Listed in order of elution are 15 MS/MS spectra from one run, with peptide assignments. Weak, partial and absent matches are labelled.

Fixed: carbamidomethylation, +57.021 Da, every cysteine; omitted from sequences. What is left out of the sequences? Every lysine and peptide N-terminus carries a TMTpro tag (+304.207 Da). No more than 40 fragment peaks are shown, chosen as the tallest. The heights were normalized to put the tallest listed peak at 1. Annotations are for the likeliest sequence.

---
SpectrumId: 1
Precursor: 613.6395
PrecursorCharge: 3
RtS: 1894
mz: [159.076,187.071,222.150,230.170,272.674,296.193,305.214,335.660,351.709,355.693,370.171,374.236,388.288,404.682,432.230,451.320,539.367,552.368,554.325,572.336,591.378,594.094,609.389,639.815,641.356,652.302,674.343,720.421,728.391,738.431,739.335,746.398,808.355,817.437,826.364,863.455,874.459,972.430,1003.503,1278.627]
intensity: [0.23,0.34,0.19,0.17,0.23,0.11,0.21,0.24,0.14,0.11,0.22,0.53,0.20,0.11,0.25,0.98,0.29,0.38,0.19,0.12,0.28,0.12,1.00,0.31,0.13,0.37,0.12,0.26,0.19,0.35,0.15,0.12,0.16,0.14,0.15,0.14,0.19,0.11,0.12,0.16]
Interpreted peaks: y3 (609.389) | y1 (451.320) | y2 (552.368) | b3-H2O (652.302) | y4 (738.431) | int(GE) (187.071) | y3-H2O (591.378) | y4-H2O (720.421) | int(SA) (159.076) | whole tag (305.214) | b7-H3PO4 (874.459) | b5-H2O (826.364) | b4-H2O (739.335) | b6-H3PO4 (817.437) | b8-H3PO4 (1003.503) | b3-H3PO4 (572.336) | b5-H3PO4 (746.398) | b7 (972.430) | y3-H2O^2 (296.193)
ID: S[+79.9663]PTSSAGEEGTK 99%
PTMs: phosphorylation on S1
Cleavages seen: 5 of 11
Neutral mass: 1837.897 Da

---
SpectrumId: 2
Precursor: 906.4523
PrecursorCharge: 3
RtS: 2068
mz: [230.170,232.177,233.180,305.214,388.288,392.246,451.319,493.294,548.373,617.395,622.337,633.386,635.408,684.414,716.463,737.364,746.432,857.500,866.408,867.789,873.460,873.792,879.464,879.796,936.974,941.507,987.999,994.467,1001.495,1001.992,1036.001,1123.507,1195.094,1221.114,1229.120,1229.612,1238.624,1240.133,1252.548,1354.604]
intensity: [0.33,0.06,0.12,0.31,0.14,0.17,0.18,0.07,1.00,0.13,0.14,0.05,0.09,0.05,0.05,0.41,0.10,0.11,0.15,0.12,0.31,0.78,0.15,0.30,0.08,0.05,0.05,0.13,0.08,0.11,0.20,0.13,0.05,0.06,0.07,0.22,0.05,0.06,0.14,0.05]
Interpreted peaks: y2 (548.373) | precursor-H3PO4^3 M+1 (873.792) | b4 (737.364) | precursor-H3PO4^3 (873.460) | whole tag (305.214) | b13-H3PO4^2 (1036.001) | y1 (451.319) | b1 (392.246) | b5 (866.408) | b3 (622.337) | b8 (1252.548) | b7 (1123.507) | y3-H3PO4 (617.395) | b6 (994.467) | b12^2 M+1 (1001.992) | y4-H3PO4 (746.432) | b12^2 (1001.495) | b11^2 (936.974) | b2 (493.294) | y11-H3PO4^2 (941.507) | y6-H3PO4^2 (633.386)
ID: STEDEQEETSKES[+79.9663]PK isolated at M+1 95%
PTMs: phosphorylation on S13
Cleavages seen: 12 of 14
Neutral mass: 2716.335 Da (M+1 peak)

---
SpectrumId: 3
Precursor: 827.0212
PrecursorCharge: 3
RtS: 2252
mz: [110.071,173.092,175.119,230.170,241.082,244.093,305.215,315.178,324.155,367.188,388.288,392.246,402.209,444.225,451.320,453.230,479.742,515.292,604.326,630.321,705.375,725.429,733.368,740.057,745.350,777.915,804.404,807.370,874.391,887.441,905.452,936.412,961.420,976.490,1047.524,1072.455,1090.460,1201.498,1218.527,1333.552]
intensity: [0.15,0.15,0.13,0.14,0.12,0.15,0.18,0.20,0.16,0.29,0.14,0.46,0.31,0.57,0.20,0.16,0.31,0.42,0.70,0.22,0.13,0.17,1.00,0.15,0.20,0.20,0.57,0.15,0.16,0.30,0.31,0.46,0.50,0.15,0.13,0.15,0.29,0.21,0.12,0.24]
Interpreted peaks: b4 (733.368) | b3 (604.326) | b5 (804.404) | y9-H3PO4 (961.420) | b1 (392.246) | y5-H3PO4 (515.292) | b6 (905.452) | y4-H3PO4 (402.209) | b6-H2O (887.441) | y10-H3PO4 (1090.460) | y12-H3PO4 (1333.552) | y6-H3PO4 (630.321) | y3-H3PO4 (315.178) | y7-H3PO4 (745.350) | whole tag (305.215) | y8-H3PO4 (874.391) | b7 (976.490) | int(AT) (173.092) | int(DQ) (244.093) | b8 (1047.524) | a4 (705.375) | y1 (175.119) | y11-H3PO4 (1218.527)
ID: SPDEATAADQESEDDLSAS[+79.9663]R isolated at M+1 85% or SPDEATAADQESEDDLS[+79.9663]ASR isolated at M+1 15%
PTMs: phosphorylation on S19
Cleavages seen: 8 of 19
Neutral mass: 2478.042 Da (M+1 peak)

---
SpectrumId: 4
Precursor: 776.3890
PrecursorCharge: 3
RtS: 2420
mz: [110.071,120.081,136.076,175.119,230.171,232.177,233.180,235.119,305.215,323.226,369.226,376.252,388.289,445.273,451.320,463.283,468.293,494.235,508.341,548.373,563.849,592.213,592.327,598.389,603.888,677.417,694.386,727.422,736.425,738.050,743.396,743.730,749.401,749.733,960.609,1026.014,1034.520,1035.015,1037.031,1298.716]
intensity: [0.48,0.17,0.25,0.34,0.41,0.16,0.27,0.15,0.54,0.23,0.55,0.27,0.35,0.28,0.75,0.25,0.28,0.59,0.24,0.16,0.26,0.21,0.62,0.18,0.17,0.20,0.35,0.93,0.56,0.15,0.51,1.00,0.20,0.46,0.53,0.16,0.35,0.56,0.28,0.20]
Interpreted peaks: y3 (369.226) | whole tag (305.215) | y10^2 (743.396) | y6 (694.386) | y1 (175.119) | y4 (468.293) | b2-H2O (445.273) | b1 (376.252) | y7^2 (563.849) | b2 (463.283)
ID: ASPNS[+79.9663]DEDKPEVPPR isolated at M+1 65% or AS[+79.9663]PNSDEDKPEVPPR isolated at M+1 15% or ASPN[+0.9840]S[+79.9663]DEDKPEVPPR 10%
Neutral mass: 2326.145 Da (M+1 peak)

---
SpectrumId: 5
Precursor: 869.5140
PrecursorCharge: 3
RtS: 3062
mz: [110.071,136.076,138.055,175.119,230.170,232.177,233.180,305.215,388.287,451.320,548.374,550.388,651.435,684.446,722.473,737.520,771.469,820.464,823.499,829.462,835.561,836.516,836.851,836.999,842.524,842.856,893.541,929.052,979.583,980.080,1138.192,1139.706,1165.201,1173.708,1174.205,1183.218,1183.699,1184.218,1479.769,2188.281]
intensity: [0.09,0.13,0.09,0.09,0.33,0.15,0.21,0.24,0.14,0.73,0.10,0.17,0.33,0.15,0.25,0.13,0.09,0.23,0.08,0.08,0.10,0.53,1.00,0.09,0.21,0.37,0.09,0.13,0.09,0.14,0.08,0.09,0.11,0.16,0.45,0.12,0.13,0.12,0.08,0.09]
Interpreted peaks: precursor-H3PO4^3 M+1 (836.851) | y1 (451.320) | precursor-H3PO4^3 (836.516) | y3 (651.435) | y4 (722.473) | whole tag (305.215) | b6^2 (820.464) | y2 (550.388) | b4-H3PO4^2 (684.446) | b10-H3PO4^2 M+1 (980.080) | b9-H3PO4^2 (929.052) | b1 (737.520) | y5 (835.561) | b7-H3PO4^2 (836.999) | b6-H3PO4^2 (771.469) | b10-H3PO4^2 (979.583) | b8-H3PO4^2 (893.541)
ID: KKES[+79.9663]SSMLATVK isolated at M+1 95%
PTMs: phosphorylation on S4
Cleavages seen: 7 of 11
Neutral mass: 2605.520 Da (M+1 peak)

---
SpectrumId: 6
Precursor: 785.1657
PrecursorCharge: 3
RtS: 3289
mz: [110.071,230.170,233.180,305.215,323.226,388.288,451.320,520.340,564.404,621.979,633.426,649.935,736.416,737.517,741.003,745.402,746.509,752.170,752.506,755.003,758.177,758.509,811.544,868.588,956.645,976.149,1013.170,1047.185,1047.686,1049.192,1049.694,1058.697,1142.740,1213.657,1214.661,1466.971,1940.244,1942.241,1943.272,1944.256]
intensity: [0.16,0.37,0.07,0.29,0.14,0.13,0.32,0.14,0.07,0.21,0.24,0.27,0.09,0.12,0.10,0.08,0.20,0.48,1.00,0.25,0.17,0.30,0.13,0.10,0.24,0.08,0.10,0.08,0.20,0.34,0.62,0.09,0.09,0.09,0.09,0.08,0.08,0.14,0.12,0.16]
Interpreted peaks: precursor-H3PO4^3 M+1 (752.506) | precursor-H3PO4^3 (752.170) | y1 (451.320) | whole tag (305.215) | b3^2 (649.935) | b5^2 (755.003) | y3-H3PO4 (633.426) | y6-H3PO4 (956.645) | y4-H3PO4 (746.509) | y2-H3PO4 (520.340) | b6^2 (811.544) | b1 (737.517)
ID: KKEPLIIS[+79.9663]K isolated at M+1 90% or KKEPLILS[+79.9663]K isolated at M+1 5%
PTMs: phosphorylation on S8
Cleavages seen: 5 of 8
Neutral mass: 2352.475 Da (M+1 peak)

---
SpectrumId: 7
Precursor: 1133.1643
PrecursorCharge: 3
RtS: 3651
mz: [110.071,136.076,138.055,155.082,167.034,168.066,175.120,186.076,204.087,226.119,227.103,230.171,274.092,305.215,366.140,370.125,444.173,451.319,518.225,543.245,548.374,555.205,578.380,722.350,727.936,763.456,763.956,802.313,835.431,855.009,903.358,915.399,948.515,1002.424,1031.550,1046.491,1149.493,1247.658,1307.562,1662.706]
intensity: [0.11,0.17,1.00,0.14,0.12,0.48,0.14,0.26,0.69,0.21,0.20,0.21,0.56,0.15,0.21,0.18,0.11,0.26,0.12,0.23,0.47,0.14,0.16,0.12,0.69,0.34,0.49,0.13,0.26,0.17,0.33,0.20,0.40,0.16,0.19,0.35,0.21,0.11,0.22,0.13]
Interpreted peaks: b6-H3PO4 (948.515) | b6 (1046.491) | y7 (903.358) | b5-H3PO4 (835.431) | y4 (543.245) | y11 (1307.562) | y9 (1149.493) | int(PGA) (226.119) | b5-H2O (915.399) | imm(Y) (136.076) | y8 (1002.424) | whole tag (305.215) | y1 (175.120) | b4-H2O (802.313) | y14 (1662.706) | int(PGAYE) (518.225) | b4-H3PO4 (722.350) | imm(H) (110.071)
ID: CS[+79.9663]STLLPGAYENGPEEGTFVCAEHCAR isolated at M+1 50% or CSS[+79.9663]TLLPGAYENGPEEGTFVCAEHCAR isolated at M+1 30%
Neutral mass: 3396.471 Da (M+1 peak)

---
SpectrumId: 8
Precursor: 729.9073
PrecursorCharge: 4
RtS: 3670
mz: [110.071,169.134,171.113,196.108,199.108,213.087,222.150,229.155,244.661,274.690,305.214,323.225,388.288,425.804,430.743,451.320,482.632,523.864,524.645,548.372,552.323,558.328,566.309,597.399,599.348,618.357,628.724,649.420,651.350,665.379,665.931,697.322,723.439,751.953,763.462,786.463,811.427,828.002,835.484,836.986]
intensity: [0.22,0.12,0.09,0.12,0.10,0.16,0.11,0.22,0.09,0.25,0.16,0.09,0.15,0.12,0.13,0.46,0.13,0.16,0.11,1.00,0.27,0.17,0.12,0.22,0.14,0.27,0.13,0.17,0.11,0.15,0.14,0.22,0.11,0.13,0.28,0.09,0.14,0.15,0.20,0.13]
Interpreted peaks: y2 (548.372) | y1 (451.320) | y2^2 (274.690) | b5^2 (597.399) | imm(H) (110.071) | y5 (835.484) | y3 (649.420) | whole tag (305.214) | b4^2 (523.864) | b6^2 (665.931) | b10-H3PO4^2 (836.986) | b7^3 (482.632) | b8^2 (751.953) | b2^2 (425.804) | b7^2 (723.439) | int(TP) (199.108) | int(LG) (171.113) | b9-H3PO4^2 (786.463)
ID: KIPVFHN[+0.9840]GS[+79.9663]TPTLGETPK 90%
PTMs: deamidation on N7 and phosphorylation on S9
Cleavages seen: 10 of 17
Neutral mass: 2915.600 Da

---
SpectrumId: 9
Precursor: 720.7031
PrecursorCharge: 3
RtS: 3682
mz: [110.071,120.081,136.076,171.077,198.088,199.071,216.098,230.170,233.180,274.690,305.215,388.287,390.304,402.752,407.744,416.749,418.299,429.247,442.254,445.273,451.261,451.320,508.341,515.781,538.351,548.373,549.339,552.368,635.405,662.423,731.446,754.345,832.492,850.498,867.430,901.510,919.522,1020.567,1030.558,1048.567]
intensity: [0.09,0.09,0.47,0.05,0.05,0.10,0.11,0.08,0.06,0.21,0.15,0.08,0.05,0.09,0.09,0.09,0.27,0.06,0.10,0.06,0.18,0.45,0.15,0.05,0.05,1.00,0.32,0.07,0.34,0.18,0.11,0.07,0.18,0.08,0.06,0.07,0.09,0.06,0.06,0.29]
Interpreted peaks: y2 (548.373) | imm(Y) (136.076) | y1 (451.320) | y3 (635.405) | b2 (549.339) | b7-H3PO4 (1048.567) | b1 (418.299) | y2^2 (274.690) | b3 (662.423) | b5-H3PO4 (832.492) | whole tag (305.215) | int(SQ) (216.098) | b4-H3PO4 (731.446) | y5-H2O^2 (416.749) | b6-H3PO4 (919.522) | y5 (850.498) | a1 (390.304) | int(SQ-H2O) (198.088)
ID: LMLS[+79.9663]TSEYSQSPK isolated at M+1 80% or LMLST[+79.9663]SEYSQSPK isolated at M+1 15%
Neutral mass: 2159.087 Da (M+1 peak)

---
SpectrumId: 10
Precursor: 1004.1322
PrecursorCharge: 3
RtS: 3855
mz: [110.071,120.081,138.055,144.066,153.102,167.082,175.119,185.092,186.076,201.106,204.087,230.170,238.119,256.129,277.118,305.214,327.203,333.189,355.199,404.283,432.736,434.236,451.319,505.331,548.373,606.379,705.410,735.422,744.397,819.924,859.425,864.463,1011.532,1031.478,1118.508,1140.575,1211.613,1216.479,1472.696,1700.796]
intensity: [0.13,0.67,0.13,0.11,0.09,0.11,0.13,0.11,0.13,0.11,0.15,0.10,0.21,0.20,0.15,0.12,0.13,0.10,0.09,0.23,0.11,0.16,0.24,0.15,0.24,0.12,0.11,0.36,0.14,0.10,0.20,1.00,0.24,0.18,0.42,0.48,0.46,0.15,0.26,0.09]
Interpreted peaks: b5 (864.463) | imm(F) (120.081) | b7 (1140.575) | b8 (1211.613) | y11-H3PO4 (1118.508) | b4 (735.422) | y15-H3PO4 (1472.696) | b6 (1011.532) | b1 (404.283) | int(PSA-H2O) (238.119) | y8-H3PO4 (859.425) | int(PSA) (256.129) | y10-H3PO4 (1031.478) | y4 (434.236) | y11 (1216.479) | b2 (505.331) | int(EF) (277.118) | y7-H3PO4 (744.397) | y1 (175.119) | whole tag (305.214) | b3 (606.379) | int(PS-H2O) (167.082) | int(PS) (185.092) | y3 (333.189) | int(PSAV) (355.199) | y17-H3PO4 (1700.796)
ID: VTTEEFEAPMPSAVSGDDS[+79.9663]QLTASR isolated at M+1 98%
PTMs: phosphorylation on S19
Cleavages seen: 12 of 24
Neutral mass: 3009.375 Da (M+1 peak)

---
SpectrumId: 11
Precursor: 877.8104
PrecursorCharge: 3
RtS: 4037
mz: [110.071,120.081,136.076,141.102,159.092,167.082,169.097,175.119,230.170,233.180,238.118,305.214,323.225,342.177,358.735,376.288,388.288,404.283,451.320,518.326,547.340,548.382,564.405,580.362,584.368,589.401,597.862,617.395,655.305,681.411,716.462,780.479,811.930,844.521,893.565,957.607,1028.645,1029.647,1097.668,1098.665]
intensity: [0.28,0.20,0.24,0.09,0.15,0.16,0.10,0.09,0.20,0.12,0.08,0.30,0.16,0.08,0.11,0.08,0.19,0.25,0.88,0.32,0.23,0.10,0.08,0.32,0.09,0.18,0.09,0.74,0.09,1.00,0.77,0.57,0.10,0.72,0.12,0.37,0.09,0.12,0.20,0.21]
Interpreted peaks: y3 (681.411) | y1 (451.320) | b4 (716.462) | b3 (617.395) | b5 (844.521) | y4 (780.479) | b6 (957.607) | b2 (518.326) | y2 (580.362) | whole tag (305.214) | b1 (404.283) | b8-H3PO4 M+1 (1098.665) | b8-H3PO4 (1097.668) | a3 (589.401) | b7 M+1 (1029.647) | y5 (893.565) | b7 (1028.645) | int(PSENNL) (655.305) | a1 (376.288) | int(NNL) (342.177)
ID: VNVVQLAS[+79.9663]PSENNLVTEK isolated at M+2 95%
PTMs: phosphorylation on S8
Cleavages seen: 12 of 17
Neutral mass: 2630.409 Da (M+2 peak)

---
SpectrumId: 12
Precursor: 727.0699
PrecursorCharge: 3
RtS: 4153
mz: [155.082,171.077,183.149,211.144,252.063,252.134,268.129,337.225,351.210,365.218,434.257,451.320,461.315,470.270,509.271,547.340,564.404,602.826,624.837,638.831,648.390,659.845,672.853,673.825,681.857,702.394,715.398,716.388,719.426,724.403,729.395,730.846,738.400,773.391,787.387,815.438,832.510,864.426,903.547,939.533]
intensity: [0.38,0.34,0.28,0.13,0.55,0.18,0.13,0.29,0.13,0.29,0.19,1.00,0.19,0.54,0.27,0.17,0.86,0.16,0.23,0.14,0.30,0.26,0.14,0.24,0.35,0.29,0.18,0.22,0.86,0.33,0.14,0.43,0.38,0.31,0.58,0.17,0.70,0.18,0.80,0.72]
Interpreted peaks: y1 (451.320) | b4 (719.426) | b6 (903.547) | b5 (832.510) | b3 (648.390) | y13^2 (815.438) | b2 (547.340) | y11^2 (729.395) | y10^2 (672.853)
ID: IETALAGSPCLGHNK isolated at M+3 45% or IETALAGSPCLGHN[+0.9840]K isolated at M+2 5%
Neutral mass: 2178.188 Da (M+3 peak)

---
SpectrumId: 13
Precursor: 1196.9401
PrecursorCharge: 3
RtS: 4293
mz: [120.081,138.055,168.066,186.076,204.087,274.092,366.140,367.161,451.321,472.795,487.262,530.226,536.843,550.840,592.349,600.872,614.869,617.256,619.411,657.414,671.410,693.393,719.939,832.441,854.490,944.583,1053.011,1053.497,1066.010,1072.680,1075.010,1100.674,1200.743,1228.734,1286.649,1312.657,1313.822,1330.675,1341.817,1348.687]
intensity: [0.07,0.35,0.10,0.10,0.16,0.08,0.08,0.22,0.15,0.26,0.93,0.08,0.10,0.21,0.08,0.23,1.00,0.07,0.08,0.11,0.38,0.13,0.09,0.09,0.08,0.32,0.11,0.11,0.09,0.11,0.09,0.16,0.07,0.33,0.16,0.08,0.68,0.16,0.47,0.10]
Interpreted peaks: b9^2 (614.869) | y5 (487.262) | a10 (1313.822) | b10 (1341.817) | b10^2 (671.410) | b9 (1228.734) | b6 (944.583) | b6^2 (472.795) | int(PPGD) (367.161) | b8^2 (550.840) | y14-H3PO4 (1330.675) | b8 (1100.674) | a8 (1072.680) | b11^2 (719.939) | y22-H3PO4^2 (1075.010) | b14^2 (854.490) | int(PPGDY) (530.226) | int(PPGDYS) (617.256) | a9 (1200.743) | imm(F) (120.081)
ID: RVVLGDGVQLPPGDYSTTPGGTLFSTT[+79.9663]PGGTR isolated at M+1 30% or RVVLGDGVQLPPGDYSTT[+79.9663]PGGTLFSTTPGGTR isolated at M+1 20% or RVVLGDGVQLPPGDYSTTPGGTLFS[+79.9663]TTPGGTR isolated at M+1 15% or RVVLGDGVQLPPGDYS[+79.9663]TTPGGTLFSTTPGGTR isolated at M+1 10%
Neutral mass: 3587.798 Da (M+1 peak)

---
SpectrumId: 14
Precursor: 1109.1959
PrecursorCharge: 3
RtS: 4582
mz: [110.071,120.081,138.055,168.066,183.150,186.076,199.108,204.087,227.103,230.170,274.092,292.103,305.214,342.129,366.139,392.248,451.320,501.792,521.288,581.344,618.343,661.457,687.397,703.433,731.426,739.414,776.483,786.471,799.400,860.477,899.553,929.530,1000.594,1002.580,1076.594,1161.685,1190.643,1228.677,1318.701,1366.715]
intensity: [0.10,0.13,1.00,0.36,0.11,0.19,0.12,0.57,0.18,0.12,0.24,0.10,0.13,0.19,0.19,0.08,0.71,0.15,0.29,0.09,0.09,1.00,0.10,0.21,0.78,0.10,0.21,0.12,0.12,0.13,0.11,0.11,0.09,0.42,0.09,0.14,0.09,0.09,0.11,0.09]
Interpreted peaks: y3 (661.457) | b4 (731.426) | y1 (451.320) | y6 (1002.580) | b2 (521.288) | y4 (776.483) | a4 (703.433) | int(PED) (342.129) | int(EP) (227.103) | y6^2 (501.792) | whole tag (305.214) | imm(F) (120.081) | int(PT) (199.108) | b6 (929.530) | b9 (1318.701) | b7 (1076.594) | b8 (1190.643) | b3 (618.343) | y8 (1228.677) | b1 (392.248)
ID: SEPLPTFNQFS[+79.9663]PISS[+79.9663]PEPEDPIK isolated at M+1 55% or SEPLPTFNQFS[+79.9663]PIS[+79.9663]SPEPEDPIK isolated at M+1 15% or SEPLPTFNQFSPIS[+79.9663]S[+79.9663]PEPEDPIK isolated at M+1 15%
Neutral mass: 3324.566 Da (M+1 peak)

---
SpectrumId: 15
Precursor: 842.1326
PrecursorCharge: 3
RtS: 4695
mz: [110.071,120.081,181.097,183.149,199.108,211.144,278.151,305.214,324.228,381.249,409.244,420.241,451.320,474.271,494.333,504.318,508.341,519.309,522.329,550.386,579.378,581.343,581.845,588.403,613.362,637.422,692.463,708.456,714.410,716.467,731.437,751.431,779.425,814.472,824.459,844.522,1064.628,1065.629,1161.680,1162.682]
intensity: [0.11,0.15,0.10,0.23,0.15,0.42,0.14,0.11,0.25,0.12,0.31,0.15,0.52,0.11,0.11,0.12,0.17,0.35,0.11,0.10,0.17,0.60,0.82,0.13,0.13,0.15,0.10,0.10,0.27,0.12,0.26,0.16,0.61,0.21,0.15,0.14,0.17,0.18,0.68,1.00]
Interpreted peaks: b4 (779.425) | y1 (451.320) | b2 (519.309) | y2 (579.378) | a4 (751.431) | b1 (420.241) | y12^2 (824.459) | whole tag (305.214) | y3 (692.463)
ID: DVPYPPPLS[+79.9663]PAIEAIQK isolated at M+1 90%
PTMs: phosphorylation on S9
Cleavages seen: 7 of 16
Neutral mass: 2523.376 Da (M+1 peak)

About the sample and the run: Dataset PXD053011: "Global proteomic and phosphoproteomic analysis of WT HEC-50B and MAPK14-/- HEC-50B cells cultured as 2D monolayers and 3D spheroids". The sample is from Homo sapiens. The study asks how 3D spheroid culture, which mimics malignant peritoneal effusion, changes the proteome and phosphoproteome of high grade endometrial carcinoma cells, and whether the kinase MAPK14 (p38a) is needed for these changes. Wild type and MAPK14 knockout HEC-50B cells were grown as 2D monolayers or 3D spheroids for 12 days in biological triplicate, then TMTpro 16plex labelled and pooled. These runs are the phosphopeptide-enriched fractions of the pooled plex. Sample details: strain: HEC-50B; material: cells; time: 12 days culture; extract: phosphopeptides (Fe-NTA enrichment); mixed conditions: wild type and MAPK14 knockout, 2D monolayer and 3D spheroid; fraction: 1. Cleaved with trypsin. How were the spectra acquired? On Orbitrap Exploris 480, using HCD.